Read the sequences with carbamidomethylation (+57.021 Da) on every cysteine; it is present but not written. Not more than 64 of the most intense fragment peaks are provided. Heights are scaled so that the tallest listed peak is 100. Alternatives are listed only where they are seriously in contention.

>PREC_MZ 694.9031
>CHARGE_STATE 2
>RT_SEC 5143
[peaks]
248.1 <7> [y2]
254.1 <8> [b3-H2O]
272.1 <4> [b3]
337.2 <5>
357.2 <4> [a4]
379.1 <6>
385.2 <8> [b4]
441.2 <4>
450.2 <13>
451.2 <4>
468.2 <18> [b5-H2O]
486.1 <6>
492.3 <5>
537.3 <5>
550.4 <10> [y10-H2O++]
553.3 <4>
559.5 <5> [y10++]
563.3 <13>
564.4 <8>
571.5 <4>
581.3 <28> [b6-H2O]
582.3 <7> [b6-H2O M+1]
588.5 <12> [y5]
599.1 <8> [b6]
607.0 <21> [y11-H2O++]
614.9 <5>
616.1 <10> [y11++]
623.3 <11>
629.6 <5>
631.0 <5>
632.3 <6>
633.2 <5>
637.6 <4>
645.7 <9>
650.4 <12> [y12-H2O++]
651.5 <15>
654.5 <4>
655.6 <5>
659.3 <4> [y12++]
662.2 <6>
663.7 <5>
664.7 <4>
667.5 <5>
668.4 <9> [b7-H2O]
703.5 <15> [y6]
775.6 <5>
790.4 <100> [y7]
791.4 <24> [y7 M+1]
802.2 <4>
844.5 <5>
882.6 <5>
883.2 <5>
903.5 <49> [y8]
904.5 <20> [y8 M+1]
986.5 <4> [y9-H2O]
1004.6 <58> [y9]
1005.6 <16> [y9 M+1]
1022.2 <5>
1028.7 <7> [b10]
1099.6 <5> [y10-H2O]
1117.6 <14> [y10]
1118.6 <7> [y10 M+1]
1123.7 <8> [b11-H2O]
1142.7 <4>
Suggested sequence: ASILTISDNLITK, 99%
Mods: none | Formula: C61H109N15O21 | Theoretical neutral mass: 1387.7922 Da | Mass error: -0.4 ppm | Matched intensity: 71% | Cleavages seen: 10 of 12 | Protein match: Uridine phosphorylase (deoD, Q601A5) | Residues: 197-209 | Observed mass: 1387.792 Da | Specificity: one end was not made by the enzyme

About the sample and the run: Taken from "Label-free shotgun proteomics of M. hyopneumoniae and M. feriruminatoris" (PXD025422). Organisms in this study: Mesomycoplasma hyopneumoniae 232 and Mycoplasma feriruminatoris. Recorded for this sample: strain: 232; material: cells; medium: Hayflick medium without glucose with 0.5% sodium pyruvate; time: 48 h growth. Protease: trypsin. These are CID spectra acquired on LTQ Orbitrap Velos. The fragment scans are low resolution (about ±0.5 m/z).